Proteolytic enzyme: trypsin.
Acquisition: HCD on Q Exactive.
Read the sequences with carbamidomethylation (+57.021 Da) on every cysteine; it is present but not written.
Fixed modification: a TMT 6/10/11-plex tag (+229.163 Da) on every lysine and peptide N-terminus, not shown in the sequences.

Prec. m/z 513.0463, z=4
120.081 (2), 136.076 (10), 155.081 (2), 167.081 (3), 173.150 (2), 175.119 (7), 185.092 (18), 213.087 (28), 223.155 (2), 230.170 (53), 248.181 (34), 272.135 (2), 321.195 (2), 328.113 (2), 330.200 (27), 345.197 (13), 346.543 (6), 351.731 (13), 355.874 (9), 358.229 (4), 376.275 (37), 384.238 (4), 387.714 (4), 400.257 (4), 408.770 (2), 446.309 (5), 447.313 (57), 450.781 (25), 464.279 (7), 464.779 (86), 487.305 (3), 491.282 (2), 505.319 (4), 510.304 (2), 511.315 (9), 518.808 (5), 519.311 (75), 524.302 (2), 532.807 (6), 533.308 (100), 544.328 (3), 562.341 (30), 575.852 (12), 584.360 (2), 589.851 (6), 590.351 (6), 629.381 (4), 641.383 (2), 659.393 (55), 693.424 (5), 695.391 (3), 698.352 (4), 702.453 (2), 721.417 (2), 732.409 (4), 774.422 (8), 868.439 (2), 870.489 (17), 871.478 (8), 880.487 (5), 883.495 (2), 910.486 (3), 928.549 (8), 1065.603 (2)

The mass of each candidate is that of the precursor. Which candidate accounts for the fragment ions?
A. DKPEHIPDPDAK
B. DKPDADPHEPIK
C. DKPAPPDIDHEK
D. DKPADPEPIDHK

Best fit: A
A count of matched b and y ions gives 18 for A, 7 for B, 8 for C and 6 for D.

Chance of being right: 99%
Identified fragments: internal-PD-28 185.092; internal-PD 213.087; intact tag 230.170; y4-18^2+ 321.195; internal-DPD 328.113; y4^2+ 330.200; b1 345.197; b2^2+ 351.731; b5^3+ 355.874; y1 376.275; y5^2+ 387.714; b3^2+ 400.257; y2 447.313; b4^2+ 464.779; b5-18^2+ 524.302; b5^2+ 533.308; y3-18 544.328; y3 562.341; internal-KPE 584.360; b6^2+ 589.851; b6^2+ isotope 590.351; y4-18 641.383; y4 659.393; b2 702.453; internal-KPEH 721.417; y5 774.422; y6 871.478; b4 928.549; b5 1065.603